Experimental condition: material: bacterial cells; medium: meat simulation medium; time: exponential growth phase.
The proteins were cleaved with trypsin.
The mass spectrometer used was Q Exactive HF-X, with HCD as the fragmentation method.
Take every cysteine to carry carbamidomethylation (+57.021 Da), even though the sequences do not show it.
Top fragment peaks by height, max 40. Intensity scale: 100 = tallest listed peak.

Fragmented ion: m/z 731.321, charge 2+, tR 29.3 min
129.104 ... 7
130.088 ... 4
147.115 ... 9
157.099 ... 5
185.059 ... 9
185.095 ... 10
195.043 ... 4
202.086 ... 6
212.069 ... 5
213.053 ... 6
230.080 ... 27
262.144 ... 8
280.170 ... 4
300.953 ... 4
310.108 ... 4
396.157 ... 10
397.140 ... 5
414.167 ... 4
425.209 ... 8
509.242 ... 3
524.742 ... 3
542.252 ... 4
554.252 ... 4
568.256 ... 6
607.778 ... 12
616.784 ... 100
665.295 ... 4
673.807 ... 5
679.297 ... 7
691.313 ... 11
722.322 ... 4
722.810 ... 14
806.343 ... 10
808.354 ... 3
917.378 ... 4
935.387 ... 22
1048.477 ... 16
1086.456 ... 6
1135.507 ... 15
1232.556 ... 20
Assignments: y1 +K = 147.115 | y2 +D = 262.144 | y3 +Y = 425.209 | y4 +E = 554.252 | y5 +H = 691.313 | y6 +D = 806.343 | y7 +E = 935.387 | y8 +I = 1048.477 | y8++ = 524.742 | y9 +S = 1135.507 | y9++ = 568.256 | y10 +P = 1232.556 | y10++ = 616.784 | y11++ +N = 673.807 | b2 +DN = 230.080 | b4 +PS = 414.167 | y1-H2O = 129.104 | y1-NH3 = 130.088 | y7-H2O = 917.378 | y10-H2O++ = 607.778 | y11-NH3++ = 665.295 | b2-H2O = 212.069 | b2-NH3 = 213.053 | b3-NH3 = 310.108 | b4-H2O = 396.157 | b4-NH3 = 397.140 | b5-H2O = 509.242 | a2 = 202.086 | precursor-H2O++ = 722.322 | precursor-NH3++ = 722.810 | int. PS-CO = 157.099 | int. PS = 185.095 | int. PSIED = 542.252
Best hit: DNPSIEDHEYDK, probability 0.99
Monoisotopic mass: 1460.6056 Da | Share of listed intensity explained: 91% | Backbone bonds with an ion: 11 of 11 | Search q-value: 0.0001